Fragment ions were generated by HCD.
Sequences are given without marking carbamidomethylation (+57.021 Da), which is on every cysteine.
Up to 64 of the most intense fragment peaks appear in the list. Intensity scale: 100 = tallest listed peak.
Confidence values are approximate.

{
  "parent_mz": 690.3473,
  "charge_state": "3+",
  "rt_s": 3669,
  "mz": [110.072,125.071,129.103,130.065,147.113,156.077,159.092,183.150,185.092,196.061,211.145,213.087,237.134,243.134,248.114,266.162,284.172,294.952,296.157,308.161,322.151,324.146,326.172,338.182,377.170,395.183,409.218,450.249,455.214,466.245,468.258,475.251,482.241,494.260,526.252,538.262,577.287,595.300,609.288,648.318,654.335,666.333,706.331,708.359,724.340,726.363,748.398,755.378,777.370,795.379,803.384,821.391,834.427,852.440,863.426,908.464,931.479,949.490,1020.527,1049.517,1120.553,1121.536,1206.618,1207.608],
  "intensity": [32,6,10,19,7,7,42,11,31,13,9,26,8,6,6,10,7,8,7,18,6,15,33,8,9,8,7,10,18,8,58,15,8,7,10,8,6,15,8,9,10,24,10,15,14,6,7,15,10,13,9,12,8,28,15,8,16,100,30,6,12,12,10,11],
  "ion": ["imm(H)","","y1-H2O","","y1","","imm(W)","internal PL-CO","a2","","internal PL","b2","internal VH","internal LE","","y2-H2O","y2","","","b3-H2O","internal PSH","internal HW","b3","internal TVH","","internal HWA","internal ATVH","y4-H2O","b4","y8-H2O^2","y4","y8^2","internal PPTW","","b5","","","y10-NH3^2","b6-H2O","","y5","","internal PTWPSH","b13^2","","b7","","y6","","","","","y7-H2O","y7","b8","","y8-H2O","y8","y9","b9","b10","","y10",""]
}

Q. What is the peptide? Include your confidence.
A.
#1 DPLEATVHWAPPTWPSHK 99%